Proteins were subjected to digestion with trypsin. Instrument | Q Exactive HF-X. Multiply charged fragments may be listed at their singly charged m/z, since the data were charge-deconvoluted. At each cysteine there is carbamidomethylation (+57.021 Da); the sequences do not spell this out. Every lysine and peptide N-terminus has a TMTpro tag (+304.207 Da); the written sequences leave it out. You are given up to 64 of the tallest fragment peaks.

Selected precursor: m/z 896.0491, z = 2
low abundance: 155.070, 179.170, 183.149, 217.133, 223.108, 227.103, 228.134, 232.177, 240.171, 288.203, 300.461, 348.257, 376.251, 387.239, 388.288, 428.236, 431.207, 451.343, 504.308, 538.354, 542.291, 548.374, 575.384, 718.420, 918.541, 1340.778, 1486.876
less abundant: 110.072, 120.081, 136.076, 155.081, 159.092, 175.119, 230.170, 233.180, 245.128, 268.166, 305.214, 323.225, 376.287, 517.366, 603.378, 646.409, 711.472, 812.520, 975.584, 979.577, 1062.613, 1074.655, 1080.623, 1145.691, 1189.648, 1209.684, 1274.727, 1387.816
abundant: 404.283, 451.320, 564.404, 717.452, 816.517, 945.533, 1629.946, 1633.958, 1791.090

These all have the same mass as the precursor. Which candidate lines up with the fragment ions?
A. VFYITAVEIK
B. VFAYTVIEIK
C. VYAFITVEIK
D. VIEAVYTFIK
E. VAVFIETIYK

Candidate D, VIEAVYTFIK. b and y ions that find a matching peak: 5 for A, 5 for B, 5 for C, 17 for D and 4 for E.

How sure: 99%
Fragment matches:
Imm-F: 120.081
Imm-Y: 136.076
tag ion: 305.214
a1: 376.287
b1: 404.283
y1: 451.320
b2: 517.366
y2: 564.404
b3: 646.409
y3: 711.472
b4: 717.452
y4: 812.520
b5: 816.517
y5: 975.584
b6: 979.577
b7-18: 1062.613
y6: 1074.655
b7: 1080.623
y7: 1145.691
b8-18: 1209.684
y8: 1274.727
b9: 1340.778
y9: 1387.816
parent: 1791.090